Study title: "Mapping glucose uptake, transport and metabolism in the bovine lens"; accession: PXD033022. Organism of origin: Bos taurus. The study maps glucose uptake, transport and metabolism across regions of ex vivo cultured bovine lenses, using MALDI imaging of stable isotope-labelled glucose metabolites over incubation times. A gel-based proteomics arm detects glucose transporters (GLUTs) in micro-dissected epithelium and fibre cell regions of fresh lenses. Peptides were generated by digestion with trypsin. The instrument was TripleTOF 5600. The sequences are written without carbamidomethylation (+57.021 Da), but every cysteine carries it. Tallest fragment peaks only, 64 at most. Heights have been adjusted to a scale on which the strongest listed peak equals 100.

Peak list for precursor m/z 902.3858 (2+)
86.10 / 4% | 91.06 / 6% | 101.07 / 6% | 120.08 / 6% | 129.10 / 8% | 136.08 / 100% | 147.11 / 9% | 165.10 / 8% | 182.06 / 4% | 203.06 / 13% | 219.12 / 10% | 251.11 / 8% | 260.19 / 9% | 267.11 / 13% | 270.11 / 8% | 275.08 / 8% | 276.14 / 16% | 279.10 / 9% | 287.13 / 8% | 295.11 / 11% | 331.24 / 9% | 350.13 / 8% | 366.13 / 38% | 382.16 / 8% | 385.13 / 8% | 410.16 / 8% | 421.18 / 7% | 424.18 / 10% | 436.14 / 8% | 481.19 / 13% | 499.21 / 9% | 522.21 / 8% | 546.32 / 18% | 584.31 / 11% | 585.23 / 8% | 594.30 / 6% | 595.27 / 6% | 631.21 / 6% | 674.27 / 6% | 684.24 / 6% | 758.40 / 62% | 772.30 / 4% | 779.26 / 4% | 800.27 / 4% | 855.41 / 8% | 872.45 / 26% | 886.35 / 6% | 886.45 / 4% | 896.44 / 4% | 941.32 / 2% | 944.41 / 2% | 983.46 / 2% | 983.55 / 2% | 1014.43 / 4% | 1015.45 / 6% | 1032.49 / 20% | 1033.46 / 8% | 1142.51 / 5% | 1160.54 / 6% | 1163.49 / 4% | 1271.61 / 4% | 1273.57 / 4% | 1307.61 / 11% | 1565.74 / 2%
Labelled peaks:
mz,ion
147.11,y1
260.19,y2
331.24,y3
546.32,y6
758.40,y8
872.45,y9
1032.49,y10
1160.54,y11
1307.61,y12
203.06,b2
366.13,b3
772.30,b6
129.10,y1-H2O
855.41,y9-NH3
1015.45,y10-NH3
1142.51,y11-H2O
270.11,PDG internal
275.08,CN internal
279.10,DY internal
86.10,immonium L/I
101.07,immonium Q
120.08,immonium F
136.08,immonium Y
Matches:
  SDYMFQCNPDGSAALK: firm
Mods: only the fixed ones | Molecular formula: C76H114N20O27S2 | Error: -1.8 ppm | Intensity explained: 59% | Bonds covered: 11 of 15 | Taxon: Bos taurus | Precursor neutral mass: 1802.757 Da | Order not fixed by the main ion series: S1-D2, P9-D10, G11-A13